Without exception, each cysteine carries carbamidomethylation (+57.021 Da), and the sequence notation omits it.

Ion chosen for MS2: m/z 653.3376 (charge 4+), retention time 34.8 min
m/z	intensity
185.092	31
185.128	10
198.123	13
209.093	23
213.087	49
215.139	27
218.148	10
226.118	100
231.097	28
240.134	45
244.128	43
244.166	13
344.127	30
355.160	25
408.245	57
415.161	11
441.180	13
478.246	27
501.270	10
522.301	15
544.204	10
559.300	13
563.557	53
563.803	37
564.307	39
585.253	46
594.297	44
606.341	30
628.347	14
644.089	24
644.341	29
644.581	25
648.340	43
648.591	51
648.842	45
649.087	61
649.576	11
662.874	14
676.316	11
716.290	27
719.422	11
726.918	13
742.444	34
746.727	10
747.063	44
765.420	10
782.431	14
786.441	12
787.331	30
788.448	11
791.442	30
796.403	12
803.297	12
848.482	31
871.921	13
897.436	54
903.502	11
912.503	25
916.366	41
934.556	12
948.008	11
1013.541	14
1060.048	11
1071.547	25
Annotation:
mz,ion
478.246,y4
606.341,y5
719.422,y6
934.556,y8
662.874,y11^2+
726.918,y12^2+
791.442,y13^2+
912.503,y15^2+
948.008,y16^2+
1013.541,y17^2+
746.727,y19^3+
585.253,b5
716.290,b6
787.331,b7
916.366,b8
231.097,y2-H2O
782.431,y13-H2O^2+
903.502,y15-H2O^2+
355.160,b3-H2O
648.842,precursor-H2O^4+
649.087,precursor-NH3^4+
344.127,internal PDM
415.161,internal PDMA
544.204,internal PDMAE
Peptide candidates:
#1 (ac)-SDKPDMAEIEKFDKSKLKKTET - 99%
PTMs: acetylation on the N-terminus
Matched intensity: 34%
Backbone bonds with an ion: 12 of 21
Taxon: Homo sapiens
Neutral mass: 2609.321 Da
Residues whose order the peaks leave open: S1-K3, P4-D5, F12-K14, S15-K16, K19-T22

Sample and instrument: The biological source of the sample is Homo sapiens. Sample conditions: clinical group: rheumatoid arthritis; material: CD14+ monocytes; method: LC-MS/MS Q Exactive. Tandem mass spectra were obtained by HCD.